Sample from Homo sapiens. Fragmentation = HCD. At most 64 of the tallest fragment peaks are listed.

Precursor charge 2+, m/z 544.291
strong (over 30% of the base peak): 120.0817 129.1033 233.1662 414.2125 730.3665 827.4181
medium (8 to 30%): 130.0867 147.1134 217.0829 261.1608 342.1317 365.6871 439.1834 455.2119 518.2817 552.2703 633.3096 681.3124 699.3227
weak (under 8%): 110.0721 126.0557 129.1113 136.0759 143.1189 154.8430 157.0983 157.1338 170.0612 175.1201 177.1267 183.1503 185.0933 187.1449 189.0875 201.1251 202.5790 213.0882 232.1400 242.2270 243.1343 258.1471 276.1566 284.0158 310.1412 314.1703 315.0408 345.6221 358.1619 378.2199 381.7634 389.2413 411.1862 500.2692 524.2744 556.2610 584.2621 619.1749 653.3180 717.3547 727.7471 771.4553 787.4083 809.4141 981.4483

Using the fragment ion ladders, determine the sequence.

The precursor ion (m/z 544.291, charge 2+) has a neutral mass of 1086.567 Da.

From a start of water plus a proton (19.018), the y ions read from the C-terminal end:
y1 147.1134: +128.0956 = K
y2 276.1566: +129.0432 = E
y3 389.2413: +113.0847 = L/I
y4 518.2817: +129.0404 = E
y5 633.3096: +115.0279 = D
y6 730.3665: +97.0569 = P
y7 827.4181: +97.0516 = P
From the final y ion to the full peptide (MH+): 260.16 = a gap that could be F + L/I

Result: {260.16}PPDELEK, incomplete where a mass is shown. L = Leu or Ile.

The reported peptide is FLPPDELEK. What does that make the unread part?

260.16: FL, 260.152 by calculation
The whole peptide comes to 1086.560 Da, against 1086.567 measured.

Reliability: very strong, 99%
Explained peaks: y1 at 147.1134, y2 at 276.1566, y3 at 389.2413, y4 at 518.2817, y5 at 633.3096, y6 at 730.3665, y6^2 at 365.6871, y7 at 827.4181, y7^2 at 414.2125, b2 at 261.1608, y1-18 at 129.1033, y1-17 at 130.0867, y2-18 at 258.1471, y4-18 at 500.2692, y7-18 at 809.4141, a2 at 233.1662, internal PD-28 at 185.0933, internal PD at 213.0882, internal EL at 243.1343, internal PPD at 310.1412, internal PDE at 342.1317, internal DEL at 358.1619, internal PPDE at 439.1834, internal PDEL at 455.2119, internal PPDEL at 552.2703, internal PDELE at 584.2621, internal PPDELE at 681.3124, F immonium at 120.0817